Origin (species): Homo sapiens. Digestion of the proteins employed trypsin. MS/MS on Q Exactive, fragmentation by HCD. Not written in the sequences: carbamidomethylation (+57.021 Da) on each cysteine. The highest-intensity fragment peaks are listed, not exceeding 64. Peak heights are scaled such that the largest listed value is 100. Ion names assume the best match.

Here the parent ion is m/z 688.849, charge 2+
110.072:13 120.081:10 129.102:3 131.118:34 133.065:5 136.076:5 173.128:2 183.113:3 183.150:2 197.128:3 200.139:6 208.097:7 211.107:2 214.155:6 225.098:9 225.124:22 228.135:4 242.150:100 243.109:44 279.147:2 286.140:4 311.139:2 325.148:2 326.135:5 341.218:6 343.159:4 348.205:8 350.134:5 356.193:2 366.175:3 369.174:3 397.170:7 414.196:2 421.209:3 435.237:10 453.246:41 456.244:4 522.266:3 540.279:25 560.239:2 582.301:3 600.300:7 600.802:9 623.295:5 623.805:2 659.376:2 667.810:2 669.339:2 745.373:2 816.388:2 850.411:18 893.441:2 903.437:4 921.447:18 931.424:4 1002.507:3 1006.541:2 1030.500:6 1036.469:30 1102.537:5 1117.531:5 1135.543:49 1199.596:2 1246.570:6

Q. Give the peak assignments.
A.
* 243.109 = y2
* 356.193 = y3
* 453.246 = y4
* 540.279 = y5
* 850.411 = y7
* 921.447 = y8
* 1036.469 = y9
* 1135.543 = y10
* 242.150 = b2
* 341.218 = b3
* 456.244 = b4
* 225.098 = y2-H2O
* 435.237 = y4-H2O
* 522.266 = y5-H2O
* 669.339 = y6-H2O
* 903.437 = y8-H2O
* 1117.531 = y10-H2O
* 1246.570 = y11-NH3
* 623.295 = y11-H2O²⁺
* 225.124 = b2-NH3
* 214.155 = a2
* 200.139 = int(QV-CO)
* 228.135 = int(QV)
* 286.140 = int(VDA)
* 311.139 = int(YF)
* 343.159 = int(QVD)
* 348.205 = int(PIH)
* 350.134 = int(DAY)
* 414.196 = int(QVDA)
* 110.072 = immonium H
* 120.081 = immonium F
* 136.076 = immonium Y

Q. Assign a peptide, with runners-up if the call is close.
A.
#1 IQVDAYFSPIHS (prob. 99%)

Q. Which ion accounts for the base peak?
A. Ion b2 is the peak at m/z 242.150: the first 2 residues (IQ), charge 1+.

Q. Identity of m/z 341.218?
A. Ion: b3. m/z: 341.218. Corresponds to the first 3 residues (IQV), charge 1+.

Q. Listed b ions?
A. b2, b3 and b4.